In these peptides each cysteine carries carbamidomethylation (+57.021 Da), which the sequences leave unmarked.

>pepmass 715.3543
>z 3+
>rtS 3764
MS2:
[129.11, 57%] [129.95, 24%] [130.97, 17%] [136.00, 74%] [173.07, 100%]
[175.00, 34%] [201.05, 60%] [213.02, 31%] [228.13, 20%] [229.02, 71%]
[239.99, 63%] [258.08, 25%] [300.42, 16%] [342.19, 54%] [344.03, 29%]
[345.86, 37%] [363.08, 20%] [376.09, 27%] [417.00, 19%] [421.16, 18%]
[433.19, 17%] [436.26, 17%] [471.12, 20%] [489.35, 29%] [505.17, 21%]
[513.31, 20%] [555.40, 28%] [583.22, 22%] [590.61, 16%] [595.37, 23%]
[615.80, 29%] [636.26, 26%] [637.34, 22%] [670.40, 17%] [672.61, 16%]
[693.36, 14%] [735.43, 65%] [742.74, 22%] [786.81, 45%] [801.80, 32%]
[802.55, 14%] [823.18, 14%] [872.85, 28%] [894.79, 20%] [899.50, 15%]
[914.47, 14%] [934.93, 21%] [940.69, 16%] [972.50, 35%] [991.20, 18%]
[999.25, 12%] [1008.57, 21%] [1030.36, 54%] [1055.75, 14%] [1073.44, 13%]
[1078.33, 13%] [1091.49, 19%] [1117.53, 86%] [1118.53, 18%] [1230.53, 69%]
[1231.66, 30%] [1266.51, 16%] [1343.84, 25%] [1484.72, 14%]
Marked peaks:
y1 +R 175.00
y4 +GSG 376.09
y5 +E 505.17
y6 +M 636.26
y7 +V 735.43
y10 +GTH 1030.36
y11 +S 1117.53
y12 +L 1230.53
y12²⁺ 615.80
y13 +L 1343.84
y13²⁺ 672.61
y15²⁺ +PM 786.81
y18²⁺ +EKD 972.50
b2 +SL 201.05
b6 670.40
b8 +ML 914.47
b16³⁺ 590.61
a2 173.07
y11 M+1 1118.53
y12 M+1 1231.66
Best hit: SLEKDPMLLSGTHVMEGSGR
ID confidence: 99%
Mods: none; Monoisotopic mass: 2143.0402 Da; Intensity explained: 41%; Backbone bonds with an ion: 12 of 19; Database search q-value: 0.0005; Source protein: P-type Ca(2+) transporter (atp2b4, Q05AP2); Residues: 249-268; Observed mass: 2143.041 Da; Order not fixed by the main ion series: S1-L2, E3-D5, G11-H13, G17-G19

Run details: The sample under study is from Danio rerio. Protein cleavage by trypsin. Spectra from LTQ Orbitrap, fragmentation method HCD. Fragment masses are of low resolution, good to about 0.5 m/z.